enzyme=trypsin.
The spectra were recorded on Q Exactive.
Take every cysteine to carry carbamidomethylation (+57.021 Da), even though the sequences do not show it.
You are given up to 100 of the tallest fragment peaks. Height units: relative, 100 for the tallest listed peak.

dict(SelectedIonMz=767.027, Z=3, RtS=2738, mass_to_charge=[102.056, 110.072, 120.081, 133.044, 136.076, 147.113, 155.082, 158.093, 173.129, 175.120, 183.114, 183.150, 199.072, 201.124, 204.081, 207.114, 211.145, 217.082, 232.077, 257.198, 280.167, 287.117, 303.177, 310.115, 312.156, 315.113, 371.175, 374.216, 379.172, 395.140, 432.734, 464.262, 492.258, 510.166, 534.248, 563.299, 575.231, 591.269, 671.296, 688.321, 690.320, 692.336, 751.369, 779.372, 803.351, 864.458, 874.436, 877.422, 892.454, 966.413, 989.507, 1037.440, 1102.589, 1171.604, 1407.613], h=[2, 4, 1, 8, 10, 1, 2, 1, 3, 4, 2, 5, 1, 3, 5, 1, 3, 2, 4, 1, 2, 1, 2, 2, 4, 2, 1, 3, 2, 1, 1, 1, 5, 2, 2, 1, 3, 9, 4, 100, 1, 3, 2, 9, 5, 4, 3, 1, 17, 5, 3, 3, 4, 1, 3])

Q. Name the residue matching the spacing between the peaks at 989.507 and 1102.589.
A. Between the peaks lies a gap of 113.082, matching leucine or isoleucine (L/I), for which the residue mass is 113.084.

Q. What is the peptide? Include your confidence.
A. LSEAPSHGLPICAYDPGCAGAR
How sure: confident

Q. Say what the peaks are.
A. 102.056 E immonium; 110.072 H immonium; 133.044 C(cam) immonium; 136.076 Y immonium; 155.082 internal-PG; 158.093 y1-NH3; 173.129 a2; 175.120 y1; 183.114 b2-H2O; 183.150 internal-LP-CO; 199.072 internal-SE-H2O; 201.124 b2; 204.081 internal-CA-CO; 211.145 internal-LP; 217.082 internal-SE; 232.077 internal-CA; 303.177 y3; 312.156 b3-H2O; 315.113 internal-PGC; 371.175 internal-PIC; 374.216 y4; 379.172 internal-PSHG; 395.140 internal-CAY; 492.258 internal-PSHGL; 510.166 internal-CAYD; 534.248 y5; 591.269 y6; 671.296 y7-NH3; 688.321 y7; 779.372 b8; 803.351 y8; 864.458 a9; 874.436 b9-H2O; 892.454 b9; 966.413 y9; 989.507 b10; 1037.440 y10; 1102.589 b11; 1407.613 y13